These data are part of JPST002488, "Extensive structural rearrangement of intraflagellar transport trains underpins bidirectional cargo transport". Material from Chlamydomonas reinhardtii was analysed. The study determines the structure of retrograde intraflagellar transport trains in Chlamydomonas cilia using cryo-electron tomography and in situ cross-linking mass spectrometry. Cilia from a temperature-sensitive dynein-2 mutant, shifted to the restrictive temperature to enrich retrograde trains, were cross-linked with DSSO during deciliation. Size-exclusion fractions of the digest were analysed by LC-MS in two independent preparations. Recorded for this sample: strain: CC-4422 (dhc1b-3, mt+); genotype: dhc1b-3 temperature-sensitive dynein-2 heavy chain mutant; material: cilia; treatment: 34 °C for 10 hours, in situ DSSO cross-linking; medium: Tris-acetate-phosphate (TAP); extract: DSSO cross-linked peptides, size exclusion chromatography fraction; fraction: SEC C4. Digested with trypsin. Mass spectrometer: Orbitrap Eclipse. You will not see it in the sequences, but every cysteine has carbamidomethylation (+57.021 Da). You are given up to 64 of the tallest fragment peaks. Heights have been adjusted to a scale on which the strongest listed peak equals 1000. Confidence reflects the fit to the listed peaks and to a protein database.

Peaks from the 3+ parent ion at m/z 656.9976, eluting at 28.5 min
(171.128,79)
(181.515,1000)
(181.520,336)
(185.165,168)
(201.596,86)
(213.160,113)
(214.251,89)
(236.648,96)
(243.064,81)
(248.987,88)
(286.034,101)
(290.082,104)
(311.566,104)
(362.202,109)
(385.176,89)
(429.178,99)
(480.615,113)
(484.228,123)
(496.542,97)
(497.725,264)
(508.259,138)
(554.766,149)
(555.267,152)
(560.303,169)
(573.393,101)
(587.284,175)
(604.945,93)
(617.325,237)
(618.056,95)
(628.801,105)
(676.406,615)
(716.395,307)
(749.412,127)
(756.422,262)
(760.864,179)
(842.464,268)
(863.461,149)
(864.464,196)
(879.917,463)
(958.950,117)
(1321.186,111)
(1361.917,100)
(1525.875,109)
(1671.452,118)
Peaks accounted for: y8 (716.395), y7 (617.325), y6 (560.303), a2 (185.165), y9 (863.461), b2 (213.160), y4 (362.202)
Putative peptide: LVTHNMHCLFVGPTGTGK
Match confidence: highly likely, 90%
Other candidates: none close
Monoisotopic mass: 1967.9710 Da
Intensity explained: 16%
Bond coverage: 6 of 17
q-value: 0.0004
Precursor neutral mass: 1967.971 Da
Residues whose order the peaks leave open: L1-V2, T3-L9, P13-T14, G15-K18